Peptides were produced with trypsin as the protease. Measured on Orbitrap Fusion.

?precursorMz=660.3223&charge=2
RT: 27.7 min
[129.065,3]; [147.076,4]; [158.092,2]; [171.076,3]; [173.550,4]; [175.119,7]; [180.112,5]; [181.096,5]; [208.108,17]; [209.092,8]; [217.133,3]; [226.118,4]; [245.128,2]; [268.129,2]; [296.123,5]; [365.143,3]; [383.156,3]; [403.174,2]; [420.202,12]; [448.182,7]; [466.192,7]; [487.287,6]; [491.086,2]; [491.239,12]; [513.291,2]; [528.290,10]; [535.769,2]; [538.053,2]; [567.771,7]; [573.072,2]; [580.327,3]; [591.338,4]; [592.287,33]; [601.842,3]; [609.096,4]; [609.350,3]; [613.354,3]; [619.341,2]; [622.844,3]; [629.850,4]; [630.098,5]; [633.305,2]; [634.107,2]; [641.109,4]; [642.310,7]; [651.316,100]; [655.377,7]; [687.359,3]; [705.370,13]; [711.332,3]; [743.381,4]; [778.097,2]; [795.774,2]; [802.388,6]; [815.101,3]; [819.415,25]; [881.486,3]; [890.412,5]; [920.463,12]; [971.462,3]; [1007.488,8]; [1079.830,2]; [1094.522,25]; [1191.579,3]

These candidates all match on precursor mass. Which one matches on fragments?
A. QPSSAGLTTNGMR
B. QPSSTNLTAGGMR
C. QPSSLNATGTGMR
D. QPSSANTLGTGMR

QPSSTNLTAGGMR (B). For the b and y ions, the match counts are 6 for A, 11 for B, 6 for C and 6 for D.

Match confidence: very high, 99%
Peak assignments:
* 129.065 = int(AG)
* 158.092 = y1-NH3
* 175.119 = y1
* 208.108 = b2-H2O
* 209.092 = b2-NH3
* 226.118 = b2
* 296.123 = b3-NH3
* 383.156 = b4-NH3
* 403.174 = y4-NH3
* 420.202 = y4
* 491.239 = y5
* 592.287 = y6
* 651.316 = precursor-H2O 2+
* 687.359 = y7-H2O
* 705.370 = y7
* 711.332 = b7-NH3
* 802.388 = y8-NH3
* 819.415 = y8
* 920.463 = y9
* 1007.488 = y10
* 1094.522 = y11
* 1191.579 = y12